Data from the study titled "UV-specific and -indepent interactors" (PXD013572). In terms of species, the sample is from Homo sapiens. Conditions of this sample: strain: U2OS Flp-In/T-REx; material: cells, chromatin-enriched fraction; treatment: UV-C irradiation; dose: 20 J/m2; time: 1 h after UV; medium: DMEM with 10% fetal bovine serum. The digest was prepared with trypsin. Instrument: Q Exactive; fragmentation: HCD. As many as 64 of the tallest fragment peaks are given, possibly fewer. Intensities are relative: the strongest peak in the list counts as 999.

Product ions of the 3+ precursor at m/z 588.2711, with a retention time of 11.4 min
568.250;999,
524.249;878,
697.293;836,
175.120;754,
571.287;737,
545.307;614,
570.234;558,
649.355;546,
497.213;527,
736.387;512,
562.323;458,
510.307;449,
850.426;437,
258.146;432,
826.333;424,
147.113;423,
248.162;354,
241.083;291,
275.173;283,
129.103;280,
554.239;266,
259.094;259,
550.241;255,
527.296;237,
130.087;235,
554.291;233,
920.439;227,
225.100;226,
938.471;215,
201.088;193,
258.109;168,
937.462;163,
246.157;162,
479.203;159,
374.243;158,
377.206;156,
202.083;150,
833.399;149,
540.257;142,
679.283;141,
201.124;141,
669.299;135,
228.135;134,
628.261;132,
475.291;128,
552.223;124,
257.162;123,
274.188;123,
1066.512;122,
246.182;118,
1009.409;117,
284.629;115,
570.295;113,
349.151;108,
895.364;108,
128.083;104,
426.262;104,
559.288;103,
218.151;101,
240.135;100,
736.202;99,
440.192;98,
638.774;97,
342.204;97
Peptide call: HSAGSGAEESNSSSTVQK
Confidence: confident
Molecular formula: C68H111N23O32
Calculated monoisotopic mass: 1761.7765 Da
Error: +8.5 ppm
Cleavages seen: 14 of 17
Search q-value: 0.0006
Protein match: UPF0688 protein C1orf174 (C1orf174, Q8IYL3)
Precursor neutral mass: 1761.791 Da
Order not shown by the fragments: H1-S2, A3-S5
Matched peaks:
147.113  y1+
275.173  y2+
374.243  y3+
475.291  y4+
562.323  y5+
649.355  y6+
736.387  y7+
850.426  y8+
937.462  y9+
1066.512  y10+
225.100  b2+
440.192  b5+
497.213  b6+
568.250  b7+
284.629  b7++
697.293  b8+
349.151  b8++
826.333  b9+
129.103  y1-H2O+
130.087  y1-NH3+
257.162  y2-H2O+
258.146  y2-NH3+
833.399  y8-NH3+
920.439  y9-NH3+
479.203  b6-H2O+
550.241  b7-H2O+
679.283  b8-H2O+
895.364  b10-H2O+
1009.409  b11-H2O+
540.257  a7+
669.299  a8+
201.088  internal-AE
201.124  internal-TV
202.083  internal-SN
228.135  internal-VQ
241.083  internal-EE-H2O
258.109  internal-GAE
259.094  internal-EE